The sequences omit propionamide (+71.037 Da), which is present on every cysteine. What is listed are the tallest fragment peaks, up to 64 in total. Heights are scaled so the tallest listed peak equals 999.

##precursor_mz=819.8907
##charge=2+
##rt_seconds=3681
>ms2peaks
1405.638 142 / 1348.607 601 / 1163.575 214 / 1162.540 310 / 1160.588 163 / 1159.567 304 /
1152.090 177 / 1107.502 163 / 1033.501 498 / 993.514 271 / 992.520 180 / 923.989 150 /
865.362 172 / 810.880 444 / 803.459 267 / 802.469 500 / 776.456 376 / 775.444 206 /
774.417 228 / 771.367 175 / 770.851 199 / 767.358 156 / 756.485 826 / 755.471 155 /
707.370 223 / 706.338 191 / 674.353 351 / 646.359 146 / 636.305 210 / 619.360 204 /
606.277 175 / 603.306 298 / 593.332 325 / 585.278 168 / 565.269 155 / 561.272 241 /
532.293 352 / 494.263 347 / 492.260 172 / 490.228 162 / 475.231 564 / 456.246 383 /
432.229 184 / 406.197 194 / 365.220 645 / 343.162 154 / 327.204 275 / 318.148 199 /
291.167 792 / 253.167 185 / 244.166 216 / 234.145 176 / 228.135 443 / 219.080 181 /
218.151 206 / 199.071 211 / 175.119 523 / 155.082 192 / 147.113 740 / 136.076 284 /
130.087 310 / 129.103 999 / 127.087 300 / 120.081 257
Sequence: LRFDIEGSDEADGSK, probability 0.99
Formula: C68H107N19O28 | Monoisotopic mass: 1637.7533 Da | Precursor error: +8.3 ppm | Share of listed intensity explained: 35% | Bonds covered: 8 of 14 | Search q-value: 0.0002 | Source protein: Retinoblastoma-associated protein (RB1, P06400) | Protein positions: 875-889 | Protein's organism: Homo sapiens | Neutral mass: 1637.767 Da
Interpreted peaks:
* 129.103 = y1-H2O
* 291.167 = y3
* 147.113 = y1
* 1348.607 = b12
* 1033.501 = b9
* 810.880 = parent-H2O^2
* 532.293 = b4
* 1162.540 = b10
* 130.087 = y1-NH3
* 120.081 = imm F
* 774.417 = b6
* 406.197 = y4
* 253.167 = b2-NH3
* 234.145 = y2
* 606.277 = y6
* 865.362 = y9
* 1107.502 = y11
* 1405.638 = b13

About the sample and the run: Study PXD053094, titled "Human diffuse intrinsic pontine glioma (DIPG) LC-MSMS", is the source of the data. Sample species: Homo sapiens. The sample: material: anti-Flag immunoprecipitate from whole-cell lysate; extract: Flag affinity pull-down, SDS-PAGE gel bands. Digestion was done with trypsin. Tandem mass spectra were obtained on Q Exactive HF by means of HCD fragmentation.